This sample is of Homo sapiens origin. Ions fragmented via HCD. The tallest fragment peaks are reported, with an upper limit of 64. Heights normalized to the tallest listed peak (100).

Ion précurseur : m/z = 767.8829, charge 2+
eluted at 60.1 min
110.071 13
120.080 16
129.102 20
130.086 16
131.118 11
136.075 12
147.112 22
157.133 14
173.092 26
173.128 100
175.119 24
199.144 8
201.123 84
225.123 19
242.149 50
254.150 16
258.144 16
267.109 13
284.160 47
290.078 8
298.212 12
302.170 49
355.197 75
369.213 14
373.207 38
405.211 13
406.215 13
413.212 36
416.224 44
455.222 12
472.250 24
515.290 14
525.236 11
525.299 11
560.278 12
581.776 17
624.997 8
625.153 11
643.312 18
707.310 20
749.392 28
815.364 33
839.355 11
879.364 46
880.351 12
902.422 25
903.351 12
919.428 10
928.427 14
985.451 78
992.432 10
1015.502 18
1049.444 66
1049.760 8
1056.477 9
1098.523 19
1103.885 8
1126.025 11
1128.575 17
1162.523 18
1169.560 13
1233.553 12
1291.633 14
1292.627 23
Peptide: TVTAIGIGDM(ox)FHEK
Estimated confidence: 0.99
Modifications: oxidation on M10; Chemical formula: C67H107N17O22S; Matched intensity: 53%; Observed mass: 1533.751 Da; Order not fixed by the main ion series: T1-V2, G8-D9, H12-E13
Ion assignments:
110.071 13 <imm. H>
120.080 16 <imm. F>
129.102 20 <y1-H2O>
130.086 16 <y1-NH3>
131.118 11 <?>
136.075 12 <?>
147.112 22 <y1>
157.133 14 <?>
173.092 26 <int(TA)>
173.128 100 <a2>
175.119 24 <?>
199.144 8 <?>
201.123 84 <b2>
225.123 19 <?>
242.149 50 <int(AIG)>
254.150 16 <?>
258.144 16 <y2-H2O>
267.109 13 <int(HE)>
284.160 47 <b3-H2O>
290.078 8 <?>
298.212 12 <?>
302.170 49 <b3>
355.197 75 <b4-H2O>
369.213 14 <?>
373.207 38 <b4>
405.211 13 <?>
406.215 13 <?>
413.212 36 <y3>
416.224 44 <?>
455.222 12 <?>
472.250 24 <?>
515.290 14 <?>
525.236 11 <y9++>
525.299 11 <b6-H2O>
560.278 12 <y4>
581.776 17 <y10++>
624.997 8 <?>
625.153 11 <?>
643.312 18 <y5-CH4SO>
707.310 20 <y5>
749.392 28 <?>
815.364 33 <y7-CH4SO>
839.355 11 <?>
879.364 46 <y7>
880.351 12 <?>
902.422 25 <?>
903.351 12 <?>
919.428 10 <?>
928.427 14 <?>
985.451 78 <?>
992.432 10 <y8>
1015.502 18 <?>
1049.444 66 <?>
1049.760 8 <?>
1056.477 9 <?>
1098.523 19 <?>
1103.885 8 <?>
1126.025 11 <?>
1128.575 17 <?>
1162.523 18 <?>
1169.560 13 <?>
1233.553 12 <?>
1291.633 14 <?>
1292.627 23 <?>